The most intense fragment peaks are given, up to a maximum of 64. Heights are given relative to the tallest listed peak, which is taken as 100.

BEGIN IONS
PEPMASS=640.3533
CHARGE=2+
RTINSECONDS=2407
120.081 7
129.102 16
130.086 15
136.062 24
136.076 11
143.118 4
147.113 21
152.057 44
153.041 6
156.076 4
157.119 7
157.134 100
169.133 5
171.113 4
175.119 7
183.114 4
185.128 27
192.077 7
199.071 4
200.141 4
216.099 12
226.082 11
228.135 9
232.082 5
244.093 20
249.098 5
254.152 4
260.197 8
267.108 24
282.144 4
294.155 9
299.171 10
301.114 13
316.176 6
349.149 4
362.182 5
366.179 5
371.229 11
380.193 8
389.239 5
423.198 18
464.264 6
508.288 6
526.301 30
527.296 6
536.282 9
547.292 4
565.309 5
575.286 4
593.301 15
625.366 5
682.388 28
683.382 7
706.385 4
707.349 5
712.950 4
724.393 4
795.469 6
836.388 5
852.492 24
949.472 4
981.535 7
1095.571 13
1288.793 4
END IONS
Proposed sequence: AINEGLGVHELK
Certainty: 0.99
Modified residues: none
Formula: C56H94N16O18
Calculated mass: 1278.6932 Da
Mass error: -0.9 ppm
Bond coverage: 10 of 11
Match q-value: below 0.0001
Precursor neutral mass: 1278.692 Da
Interpreted peaks:
147.11 → y1
260.20 → y2
389.24 → y3
526.30 → y4
625.37 → y5
682.39 → y6
795.47 → y7
852.49 → y8
981.54 → y9
1095.57 → y10
185.13 → b2
299.17 → b3
129.10 → y1-H2O
130.09 → y1-NH3
371.23 → y3-H2O
508.29 → y4-H2O
282.14 → b3-NH3
157.13 → a2
143.12 → internal-GL-CO
171.11 → internal-GL
200.14 → internal-IN-CO
216.10 → internal-NE-CO
226.08 → internal-NE-H2O
228.14 → internal-IN
244.09 → internal-NE
249.10 → internal-HE-H2O
267.11 → internal-HE
294.16 → internal-GVH
301.11 → internal-NEG
362.18 → internal-HEL-H2O
366.18 → internal-VHE
380.19 → internal-HEL
423.20 → internal-GVHE

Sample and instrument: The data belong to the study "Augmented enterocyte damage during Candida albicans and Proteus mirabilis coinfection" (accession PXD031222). Species listed for the study: Candida albicans and Proteus mirabilis HI4320. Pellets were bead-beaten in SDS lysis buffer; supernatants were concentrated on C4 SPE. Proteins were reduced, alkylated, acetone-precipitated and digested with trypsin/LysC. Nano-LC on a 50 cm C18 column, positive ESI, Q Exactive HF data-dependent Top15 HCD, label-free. Sample details: strain: HI4320; medium: KBM cell culture medium; treatment: none (unconditioned medium); time: 5 h. Digestion of the proteins employed trypsin. Instrument = Q Exactive HF.